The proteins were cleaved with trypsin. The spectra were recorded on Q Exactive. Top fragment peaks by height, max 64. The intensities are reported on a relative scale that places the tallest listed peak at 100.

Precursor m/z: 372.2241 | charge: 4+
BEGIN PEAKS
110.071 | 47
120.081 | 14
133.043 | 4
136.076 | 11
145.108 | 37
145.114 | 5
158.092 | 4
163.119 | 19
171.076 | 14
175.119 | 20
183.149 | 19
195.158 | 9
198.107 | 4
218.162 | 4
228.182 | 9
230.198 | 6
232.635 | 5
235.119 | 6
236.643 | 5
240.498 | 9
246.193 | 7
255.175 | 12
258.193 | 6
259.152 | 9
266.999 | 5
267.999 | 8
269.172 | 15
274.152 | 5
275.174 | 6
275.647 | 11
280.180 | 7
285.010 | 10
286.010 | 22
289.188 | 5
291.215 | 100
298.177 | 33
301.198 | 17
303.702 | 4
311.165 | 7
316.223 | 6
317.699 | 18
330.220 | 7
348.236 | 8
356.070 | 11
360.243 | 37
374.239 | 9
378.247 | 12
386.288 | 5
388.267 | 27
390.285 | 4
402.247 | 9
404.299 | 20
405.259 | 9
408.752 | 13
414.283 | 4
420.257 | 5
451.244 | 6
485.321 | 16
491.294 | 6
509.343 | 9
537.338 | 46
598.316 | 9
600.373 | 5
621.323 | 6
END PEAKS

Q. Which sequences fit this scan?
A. [+144.1021]-RVHPISTM[+15.9949]IK[+144.1021] 95%

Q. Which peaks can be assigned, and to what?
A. imm(H) 110.071; whole tag 145.108; b3^2+ 269.172; y1 291.215; int(PIS) 298.177; b4^2+ 317.699; b5^2+ 374.239; y2-H2O 386.288; y2 404.299; b6-H2O^2+ 408.752; a3 509.343; b3 537.338

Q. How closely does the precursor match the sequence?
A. The computed m/z is 372.2258; the error is therefore -4.6 ppm.

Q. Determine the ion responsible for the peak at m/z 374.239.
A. m/z 374.239 is assigned as b5^2+, that is, the first 5 residues (RVHPI), charge 2+.